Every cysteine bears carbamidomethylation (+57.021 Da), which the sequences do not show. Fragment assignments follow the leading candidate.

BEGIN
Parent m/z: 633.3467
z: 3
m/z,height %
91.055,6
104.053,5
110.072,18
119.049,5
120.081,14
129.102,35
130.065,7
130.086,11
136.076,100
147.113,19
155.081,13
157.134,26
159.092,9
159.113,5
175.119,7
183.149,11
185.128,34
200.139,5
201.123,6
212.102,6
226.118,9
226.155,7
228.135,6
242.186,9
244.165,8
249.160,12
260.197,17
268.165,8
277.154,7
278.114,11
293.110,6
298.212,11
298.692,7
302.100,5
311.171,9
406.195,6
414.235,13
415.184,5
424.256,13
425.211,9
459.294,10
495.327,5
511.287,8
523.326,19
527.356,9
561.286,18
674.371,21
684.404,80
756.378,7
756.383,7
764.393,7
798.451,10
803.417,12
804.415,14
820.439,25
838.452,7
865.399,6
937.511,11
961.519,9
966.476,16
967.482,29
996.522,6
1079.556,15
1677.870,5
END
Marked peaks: y1 +K = 147.113, y2 +I = 260.197, y5 +GAA = 459.294, y7 +PQ = 684.404, y8 +N = 798.451, y9 +Y = 961.519, b5 = 523.326, b8 +PMS = 838.452, b9 +V = 937.511, y1-18 = 129.102, y1-17 = 130.086, y2-18 = 242.186, b8-18 = 820.439, a5 = 495.327, internal PVN = 311.171, internal PVNL = 424.256, immonium M = 104.053, immonium Y = 136.076
Hits: {"VPVNLPMSVYNPQGAAIK": 0.90}
PTMs: none
Chemical formula: C86H140N22O24S
Theoretical neutral mass: 1897.0132 Da
Mass error: +2.7 ppm
Matched intensity: 45%
Cleavages seen: 8 of 17
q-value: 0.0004
Organism: Nematostella vectensis
Neutral mass: 1897.018 Da

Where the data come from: The analysed material came from Nematostella vectensis. Proteolytic enzyme: trypsin. Spectra from Q Exactive. Multiply charged fragments may be listed at their singly charged m/z, since the data were charge-deconvoluted.